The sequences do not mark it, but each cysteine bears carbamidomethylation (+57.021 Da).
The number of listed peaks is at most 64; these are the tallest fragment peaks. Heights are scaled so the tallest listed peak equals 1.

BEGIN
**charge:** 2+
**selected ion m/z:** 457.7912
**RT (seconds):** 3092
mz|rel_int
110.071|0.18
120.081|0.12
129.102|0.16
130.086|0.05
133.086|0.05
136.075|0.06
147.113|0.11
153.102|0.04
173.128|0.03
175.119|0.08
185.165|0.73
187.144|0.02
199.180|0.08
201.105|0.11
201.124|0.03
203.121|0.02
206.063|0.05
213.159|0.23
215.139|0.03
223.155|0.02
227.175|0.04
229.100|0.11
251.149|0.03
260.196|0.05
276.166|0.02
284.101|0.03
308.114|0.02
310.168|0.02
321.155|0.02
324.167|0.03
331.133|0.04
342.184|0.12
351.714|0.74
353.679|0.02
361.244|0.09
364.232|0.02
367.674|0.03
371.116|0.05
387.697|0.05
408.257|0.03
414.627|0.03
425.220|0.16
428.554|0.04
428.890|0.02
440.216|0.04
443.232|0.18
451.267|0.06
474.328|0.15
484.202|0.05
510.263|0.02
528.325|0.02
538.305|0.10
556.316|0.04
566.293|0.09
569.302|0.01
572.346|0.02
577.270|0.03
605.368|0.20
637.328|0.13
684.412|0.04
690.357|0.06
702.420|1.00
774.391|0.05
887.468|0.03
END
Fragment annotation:
m/z 147.113: y1 +K
m/z 260.196: y2 +I
m/z 361.244: y3 +T
m/z 474.328: y4 +L
m/z 605.368: y5 +M
m/z 702.420: y6 +P
m/z 351.714: y6++
m/z 408.257: y7++ +L
m/z 213.159: b2 +VL
m/z 129.102: y1-H2O
m/z 130.086: y1-NH3
m/z 684.412: y6-H2O
m/z 185.165: a2
m/z 187.144: int. LT-CO
m/z 201.105: int. PM-CO
m/z 215.139: int. LT
m/z 229.100: int. PM
m/z 342.184: int. LPM
m/z 443.232: int. PMLT
m/z 556.316: int. PMLTI
Possible sequences:
- VLPMLTIK (confident, 99%)
PTMs: none
Chemical formula: C43H79N9O10S
Theoretical neutral mass: 913.5671 Da
Mass error: +0.9 ppm
Bond coverage: 7 of 7
Measured neutral mass: 913.568 Da
Order not shown by the fragments: none

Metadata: In terms of species, the sample is from Homo sapiens. The experiment used HCD for fragmentation.